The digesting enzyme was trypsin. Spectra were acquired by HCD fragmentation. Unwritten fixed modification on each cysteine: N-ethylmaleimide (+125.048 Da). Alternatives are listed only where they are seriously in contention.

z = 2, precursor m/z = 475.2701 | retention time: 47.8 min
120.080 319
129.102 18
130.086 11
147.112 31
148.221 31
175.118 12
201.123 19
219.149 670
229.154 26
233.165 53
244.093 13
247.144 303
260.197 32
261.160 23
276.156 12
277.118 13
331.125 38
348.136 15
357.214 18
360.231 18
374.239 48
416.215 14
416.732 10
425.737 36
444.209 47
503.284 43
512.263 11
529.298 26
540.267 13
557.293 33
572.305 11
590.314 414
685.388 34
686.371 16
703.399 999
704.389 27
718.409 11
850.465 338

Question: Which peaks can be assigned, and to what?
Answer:
ion	m/z
y1	147.112
y2	260.197
y3	374.239
y4	503.284
y5	590.314
y6	703.399
y7	850.465
y7++	425.737
b2	247.144
b3	360.231
y1-H2O	129.102
y1-NH3	130.086
y3-NH3	357.214
y5-H2O	572.305
y6-H2O	685.388
y6-NH3	686.371
y7-H2O++	416.732
a2	219.149
internal-LS	201.123
internal-FL-CO	233.165
internal-EN	244.093
internal-FL	261.160
internal-SEN	331.125
internal-LSEN	444.209
F immonium	120.080

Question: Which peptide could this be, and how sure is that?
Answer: VFLSENLK - firm, 99%